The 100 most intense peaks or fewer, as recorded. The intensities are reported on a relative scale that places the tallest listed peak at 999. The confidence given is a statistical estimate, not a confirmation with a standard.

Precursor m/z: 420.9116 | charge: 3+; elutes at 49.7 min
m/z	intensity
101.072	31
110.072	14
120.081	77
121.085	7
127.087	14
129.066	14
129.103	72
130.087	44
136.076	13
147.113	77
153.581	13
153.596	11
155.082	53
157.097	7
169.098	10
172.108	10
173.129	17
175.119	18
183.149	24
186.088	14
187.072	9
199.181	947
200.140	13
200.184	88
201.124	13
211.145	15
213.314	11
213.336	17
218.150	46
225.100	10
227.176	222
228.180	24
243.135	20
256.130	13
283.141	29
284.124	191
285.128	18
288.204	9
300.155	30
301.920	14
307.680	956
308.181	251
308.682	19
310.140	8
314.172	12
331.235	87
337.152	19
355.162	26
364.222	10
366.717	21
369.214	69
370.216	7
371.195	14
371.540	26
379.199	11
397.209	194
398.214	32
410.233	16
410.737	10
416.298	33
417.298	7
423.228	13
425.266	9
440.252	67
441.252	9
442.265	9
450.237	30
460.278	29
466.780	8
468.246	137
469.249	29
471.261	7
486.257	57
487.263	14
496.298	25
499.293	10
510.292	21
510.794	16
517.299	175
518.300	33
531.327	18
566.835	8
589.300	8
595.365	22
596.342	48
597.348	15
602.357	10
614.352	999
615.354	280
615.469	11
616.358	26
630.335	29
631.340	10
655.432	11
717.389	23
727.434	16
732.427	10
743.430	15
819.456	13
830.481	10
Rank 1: GALSLSHVAHLR (highly likely)
Modified residues: none
Formula: C55H93N19O15
Share of listed intensity explained: 4%
Bonds covered: 11 of 11
Protein: RING finger protein 37 (UBOX5, O94941)
Protein positions: 163-174
Observed mass: 1259.713 Da
Annotation:
- a2, 101.07
- imm H, 110.07
- b2, 129.07
- y1, 175.12
- y2, 288.20
- y6²⁺, 366.72
- y7²⁺, 410.23
- y7²⁺ M+1, 410.74
- y3, 425.27
- b5, 442.27
- y8²⁺, 466.78
- y4, 496.30
- y9²⁺, 510.29
- y9²⁺ M+1, 510.79
- y10²⁺, 566.84
- y5, 595.37
- y11²⁺, 602.36
- y6, 732.43
- y7, 819.46

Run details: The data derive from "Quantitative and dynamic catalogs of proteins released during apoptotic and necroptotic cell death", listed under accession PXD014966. The sample was obtained from Homo sapiens. Urea denaturation and sonication, DTT reduction, iodoacetamide alkylation, LysC/trypsin overnight digestion, C18 StageTip cleanup; label-free LC-MS/MS on Orbitrap instruments. Conditions of this sample: time: 7 h; method: label-free. For digestion, trypsin was used. Frag. method: HCD.